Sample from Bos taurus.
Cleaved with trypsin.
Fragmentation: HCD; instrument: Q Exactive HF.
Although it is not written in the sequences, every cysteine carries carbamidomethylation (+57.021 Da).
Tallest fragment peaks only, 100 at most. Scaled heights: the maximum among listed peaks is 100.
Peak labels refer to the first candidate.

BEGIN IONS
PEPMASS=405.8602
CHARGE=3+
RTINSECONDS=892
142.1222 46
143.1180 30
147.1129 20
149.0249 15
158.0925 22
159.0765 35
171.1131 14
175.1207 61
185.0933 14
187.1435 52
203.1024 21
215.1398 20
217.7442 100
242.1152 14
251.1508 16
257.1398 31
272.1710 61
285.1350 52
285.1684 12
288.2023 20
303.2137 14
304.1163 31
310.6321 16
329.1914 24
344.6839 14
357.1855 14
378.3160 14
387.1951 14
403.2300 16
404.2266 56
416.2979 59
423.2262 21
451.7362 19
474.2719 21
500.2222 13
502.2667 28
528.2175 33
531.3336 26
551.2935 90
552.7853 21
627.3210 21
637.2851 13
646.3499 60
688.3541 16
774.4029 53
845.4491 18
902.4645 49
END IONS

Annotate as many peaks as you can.
175.1207: y1 +R, 404.2266: y3 +QT, 551.2935: y4 +F, 688.3541: y5 +H, 344.6839: y5^2, 285.1350: b2 +HF, 528.2175: b4 +EN, 158.0925: y1-NH3, 387.1951: y3-NH3, 257.1398: a2

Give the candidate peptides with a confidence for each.
HFENHFQTR (prob. 99%)

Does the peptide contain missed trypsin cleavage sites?
None present.

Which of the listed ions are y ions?
y1, y3, y4 and y5.

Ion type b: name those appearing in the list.
b2 and b4.